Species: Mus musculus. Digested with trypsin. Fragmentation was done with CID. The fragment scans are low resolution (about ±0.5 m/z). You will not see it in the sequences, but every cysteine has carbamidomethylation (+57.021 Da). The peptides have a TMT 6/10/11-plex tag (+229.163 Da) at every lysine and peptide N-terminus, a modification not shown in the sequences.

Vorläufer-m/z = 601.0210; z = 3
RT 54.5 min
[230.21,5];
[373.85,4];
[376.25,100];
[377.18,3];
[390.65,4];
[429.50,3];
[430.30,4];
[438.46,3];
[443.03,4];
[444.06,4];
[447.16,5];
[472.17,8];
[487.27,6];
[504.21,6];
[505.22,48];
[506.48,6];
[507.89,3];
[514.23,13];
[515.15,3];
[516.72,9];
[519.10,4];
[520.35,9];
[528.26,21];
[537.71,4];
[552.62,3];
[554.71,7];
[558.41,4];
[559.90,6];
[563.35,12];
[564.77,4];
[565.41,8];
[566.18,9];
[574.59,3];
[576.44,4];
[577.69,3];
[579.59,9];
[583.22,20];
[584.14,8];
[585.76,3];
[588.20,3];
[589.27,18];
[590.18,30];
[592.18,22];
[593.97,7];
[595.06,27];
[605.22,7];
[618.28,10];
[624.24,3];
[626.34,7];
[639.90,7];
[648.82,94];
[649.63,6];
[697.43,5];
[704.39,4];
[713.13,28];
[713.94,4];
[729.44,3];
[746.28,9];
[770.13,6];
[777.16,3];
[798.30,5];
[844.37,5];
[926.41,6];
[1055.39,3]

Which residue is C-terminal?
Lysine, i.e. K.

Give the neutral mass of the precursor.
Computed: 1800.041 Da. Method: (m/z − 1.00728) × 3.

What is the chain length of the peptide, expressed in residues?
12 residues in total.

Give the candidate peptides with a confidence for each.
SLPVATQEQLEK
How sure: 0.99
Could also be: none

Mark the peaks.
  376.25 y1
  505.22 y2
  618.28 y3
  746.28 y4
  588.20 y8(2+)
  430.30 b2
  626.34 b4
  697.43 b5
  926.41 b7
  528.26 b8(2+)
  592.18 b9(2+)
  648.82 b10(2+)
  713.13 b11(2+)
  487.27 y2-H2O
  583.22 b9-H2O(2+)
  595.06 p-H2O(3+)
  377.18 y1 M+1